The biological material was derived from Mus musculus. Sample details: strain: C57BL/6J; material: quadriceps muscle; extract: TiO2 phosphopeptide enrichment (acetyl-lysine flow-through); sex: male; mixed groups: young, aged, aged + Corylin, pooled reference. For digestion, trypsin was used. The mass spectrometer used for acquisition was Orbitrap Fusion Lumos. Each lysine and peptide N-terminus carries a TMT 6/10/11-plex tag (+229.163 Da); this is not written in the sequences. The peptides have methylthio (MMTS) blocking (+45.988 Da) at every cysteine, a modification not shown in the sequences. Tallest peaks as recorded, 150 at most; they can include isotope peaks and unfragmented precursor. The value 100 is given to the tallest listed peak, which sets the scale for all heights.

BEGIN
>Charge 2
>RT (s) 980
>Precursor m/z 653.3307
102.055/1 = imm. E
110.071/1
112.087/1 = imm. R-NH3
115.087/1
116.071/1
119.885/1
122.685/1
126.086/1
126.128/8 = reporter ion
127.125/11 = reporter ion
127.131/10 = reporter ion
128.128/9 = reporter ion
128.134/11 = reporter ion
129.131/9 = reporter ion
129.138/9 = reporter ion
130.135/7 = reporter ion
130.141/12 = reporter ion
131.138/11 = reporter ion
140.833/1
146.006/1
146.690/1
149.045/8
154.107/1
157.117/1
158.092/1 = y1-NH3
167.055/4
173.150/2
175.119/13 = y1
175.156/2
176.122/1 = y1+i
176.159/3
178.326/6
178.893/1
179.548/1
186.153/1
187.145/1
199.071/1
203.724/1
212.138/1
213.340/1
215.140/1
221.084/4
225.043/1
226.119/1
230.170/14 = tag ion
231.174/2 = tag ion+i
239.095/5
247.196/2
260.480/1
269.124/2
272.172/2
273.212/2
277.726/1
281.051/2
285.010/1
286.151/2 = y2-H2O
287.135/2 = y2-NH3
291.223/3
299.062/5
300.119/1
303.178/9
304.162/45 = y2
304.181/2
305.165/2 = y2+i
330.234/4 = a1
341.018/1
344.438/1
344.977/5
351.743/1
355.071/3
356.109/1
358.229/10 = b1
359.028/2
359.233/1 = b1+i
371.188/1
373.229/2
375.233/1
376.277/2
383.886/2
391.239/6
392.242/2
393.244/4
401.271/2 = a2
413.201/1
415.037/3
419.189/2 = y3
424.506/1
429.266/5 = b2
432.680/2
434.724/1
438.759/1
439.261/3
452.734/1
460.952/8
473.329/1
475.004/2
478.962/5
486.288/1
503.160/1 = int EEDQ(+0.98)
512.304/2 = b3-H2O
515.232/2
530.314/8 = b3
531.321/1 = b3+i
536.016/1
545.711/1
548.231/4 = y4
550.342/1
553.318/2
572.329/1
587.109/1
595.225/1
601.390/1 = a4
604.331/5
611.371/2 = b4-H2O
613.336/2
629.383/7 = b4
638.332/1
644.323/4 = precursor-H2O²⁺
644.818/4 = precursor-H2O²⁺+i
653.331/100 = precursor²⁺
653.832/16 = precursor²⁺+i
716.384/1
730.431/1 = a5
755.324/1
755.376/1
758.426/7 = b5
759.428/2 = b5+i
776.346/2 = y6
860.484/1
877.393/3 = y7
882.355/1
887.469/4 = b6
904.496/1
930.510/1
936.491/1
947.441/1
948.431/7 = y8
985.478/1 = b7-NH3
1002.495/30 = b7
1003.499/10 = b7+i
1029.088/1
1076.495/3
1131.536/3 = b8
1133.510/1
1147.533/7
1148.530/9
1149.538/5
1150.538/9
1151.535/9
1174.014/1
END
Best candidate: QATVEEDQ(+0.98)R, 99%
Elemental formula: C50[13C]4H89N14[15N]O22 | Calculated mass: 1304.6411 Da | Share of listed intensity explained: 66% | Backbone bonds with an ion: 8 of 8 | From protein: Titin (Ttn, A2ASS6) | Taxon: Mus musculus | Measured neutral mass: 1304.647 Da | Stretches of unproven order: none